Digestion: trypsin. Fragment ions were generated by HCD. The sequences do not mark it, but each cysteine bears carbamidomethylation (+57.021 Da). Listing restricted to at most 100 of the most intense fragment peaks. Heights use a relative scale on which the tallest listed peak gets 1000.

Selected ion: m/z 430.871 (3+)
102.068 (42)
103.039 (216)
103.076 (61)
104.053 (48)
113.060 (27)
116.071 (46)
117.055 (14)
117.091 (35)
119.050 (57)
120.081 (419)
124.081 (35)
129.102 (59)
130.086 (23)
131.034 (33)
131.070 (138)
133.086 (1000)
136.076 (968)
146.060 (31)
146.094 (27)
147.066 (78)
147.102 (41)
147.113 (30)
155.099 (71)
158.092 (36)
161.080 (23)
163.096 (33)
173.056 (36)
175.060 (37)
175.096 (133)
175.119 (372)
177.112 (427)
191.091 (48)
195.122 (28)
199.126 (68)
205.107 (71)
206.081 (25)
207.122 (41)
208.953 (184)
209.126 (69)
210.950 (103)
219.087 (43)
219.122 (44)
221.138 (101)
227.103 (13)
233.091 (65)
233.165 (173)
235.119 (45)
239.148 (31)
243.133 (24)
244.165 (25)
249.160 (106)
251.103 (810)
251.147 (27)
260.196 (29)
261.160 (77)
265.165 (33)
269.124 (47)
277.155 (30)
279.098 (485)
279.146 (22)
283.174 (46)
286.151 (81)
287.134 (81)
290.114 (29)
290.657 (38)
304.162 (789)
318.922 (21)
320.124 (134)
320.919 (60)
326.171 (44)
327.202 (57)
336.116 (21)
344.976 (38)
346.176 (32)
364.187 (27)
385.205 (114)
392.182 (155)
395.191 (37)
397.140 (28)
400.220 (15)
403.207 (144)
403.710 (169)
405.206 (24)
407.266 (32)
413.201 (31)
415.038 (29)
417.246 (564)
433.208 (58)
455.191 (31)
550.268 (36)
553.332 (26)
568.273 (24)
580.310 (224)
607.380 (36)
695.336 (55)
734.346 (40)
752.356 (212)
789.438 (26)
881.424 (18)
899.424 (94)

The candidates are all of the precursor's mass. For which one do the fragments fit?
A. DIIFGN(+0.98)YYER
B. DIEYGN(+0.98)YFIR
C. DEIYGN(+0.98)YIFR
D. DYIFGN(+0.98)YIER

Select D (DYIFGN(+0.98)YIER). Counting the matched b and y ions gives 2 for A, 1 for B, 1 for C and 11 for D.

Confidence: 99%
Peak identities: y1 (175.119); y2 (304.162); y3 (417.246); y3²⁺ (209.126); y4 (580.310); y4²⁺ (290.657); y5 (695.336); y6 (752.356); y7 (899.424); b2 (279.098); b3 (392.182); y1-NH3 (158.092); y2-H2O (286.151); y2-NH3 (287.134); y3-NH3 (400.220); y6-H2O (734.346); a2 (251.103); a3 (364.187); int GN(+0.98) (173.056); int IF-CO (233.165); int IE (243.133); int YI-CO (249.160); int IF (261.160); int YI (277.155); int FGN(+0.98) (320.124); int GN(+0.98)Y (336.116); int IFGN(+0.98) (433.208); immonium F (120.081); immonium Y (136.076)